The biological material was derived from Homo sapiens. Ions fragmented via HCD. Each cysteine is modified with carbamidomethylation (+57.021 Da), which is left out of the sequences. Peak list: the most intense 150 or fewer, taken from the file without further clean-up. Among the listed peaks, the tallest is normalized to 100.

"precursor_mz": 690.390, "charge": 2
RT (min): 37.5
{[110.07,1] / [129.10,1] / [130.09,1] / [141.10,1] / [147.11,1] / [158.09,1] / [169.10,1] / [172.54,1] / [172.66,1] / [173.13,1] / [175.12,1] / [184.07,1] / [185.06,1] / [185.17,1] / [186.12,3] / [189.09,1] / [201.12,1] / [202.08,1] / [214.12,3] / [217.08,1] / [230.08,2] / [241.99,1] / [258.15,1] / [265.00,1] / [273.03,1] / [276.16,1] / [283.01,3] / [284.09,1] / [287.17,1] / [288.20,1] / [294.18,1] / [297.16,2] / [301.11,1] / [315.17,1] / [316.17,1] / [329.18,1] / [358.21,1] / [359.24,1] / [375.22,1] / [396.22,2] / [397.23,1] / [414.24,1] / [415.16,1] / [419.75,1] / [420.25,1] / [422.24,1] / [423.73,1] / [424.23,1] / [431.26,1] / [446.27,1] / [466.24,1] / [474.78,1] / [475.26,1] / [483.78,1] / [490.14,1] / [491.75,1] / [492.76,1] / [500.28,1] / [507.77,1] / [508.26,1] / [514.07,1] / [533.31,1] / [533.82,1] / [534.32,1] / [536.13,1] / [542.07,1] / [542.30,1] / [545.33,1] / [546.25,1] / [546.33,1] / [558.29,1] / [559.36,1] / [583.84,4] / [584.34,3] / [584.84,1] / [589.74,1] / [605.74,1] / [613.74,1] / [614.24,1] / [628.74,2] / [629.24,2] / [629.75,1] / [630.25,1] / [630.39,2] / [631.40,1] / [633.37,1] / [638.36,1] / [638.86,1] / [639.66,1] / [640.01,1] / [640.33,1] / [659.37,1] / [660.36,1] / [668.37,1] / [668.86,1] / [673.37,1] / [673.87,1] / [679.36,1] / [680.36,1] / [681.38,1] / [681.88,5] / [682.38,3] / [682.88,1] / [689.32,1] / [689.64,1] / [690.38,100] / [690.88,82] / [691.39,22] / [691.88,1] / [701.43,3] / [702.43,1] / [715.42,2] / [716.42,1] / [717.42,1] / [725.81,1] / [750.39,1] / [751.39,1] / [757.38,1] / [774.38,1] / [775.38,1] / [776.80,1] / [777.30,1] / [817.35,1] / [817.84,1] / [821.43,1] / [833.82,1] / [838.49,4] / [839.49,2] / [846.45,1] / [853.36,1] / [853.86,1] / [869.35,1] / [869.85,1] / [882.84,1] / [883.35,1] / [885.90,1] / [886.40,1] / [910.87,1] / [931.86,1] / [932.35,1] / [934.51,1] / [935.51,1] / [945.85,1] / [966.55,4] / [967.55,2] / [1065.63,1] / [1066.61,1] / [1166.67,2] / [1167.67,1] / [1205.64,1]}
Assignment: NVTVQHAALSALR
ID confidence: very strong
Molecular formula: C59H102N20O18 | Monoisotopic mass: 1378.7681 Da | Source protein: Rap1 GTPase-GDP dissociation stimulator 1 (RAP1GDS1, P52306) | Position in protein: 374-386 | Order taken from the database: none
Ions assigned:
110.07,immonium H
158.09,y1-NH3
173.13,internal-VT-CO
175.12,y1
186.12,a2
201.12,internal-VT
214.12,b2
287.17,a3
288.20,y2
297.16,b3-H2O
315.17,b3
316.17,b3 13C
329.18,internal-TVQ
359.24,y3
396.22,b4-H2O
397.23,b4-H2O 13C
414.24,b4
419.75,y8²⁺
420.25,y8²⁺ 13C
446.27,y4
474.78,y9-H2O²⁺
475.26,y9-NH3²⁺
483.78,y9²⁺
533.31,y10²⁺
533.82,y10²⁺ 13C
534.32,y10²⁺ 13C2
542.30,b5
559.36,y5
583.84,y11²⁺
584.34,y11²⁺ 13C
584.84,y11²⁺ 13C2
630.39,y6
631.40,y6 13C
633.37,y12²⁺
679.36,b6
680.36,b6 13C
681.38,p-H2O²⁺
681.88,p-NH3²⁺
682.38,p-NH3²⁺ 13C
682.88,p-NH3²⁺ 13C2
701.43,y7
702.43,y7 13C
750.39,b7
821.43,b8
838.49,y8
839.49,y8 13C
934.51,b9
935.51,b9 13C
966.55,y9
967.55,y9 13C
1065.63,y10
1166.67,y11
1167.67,y11 13C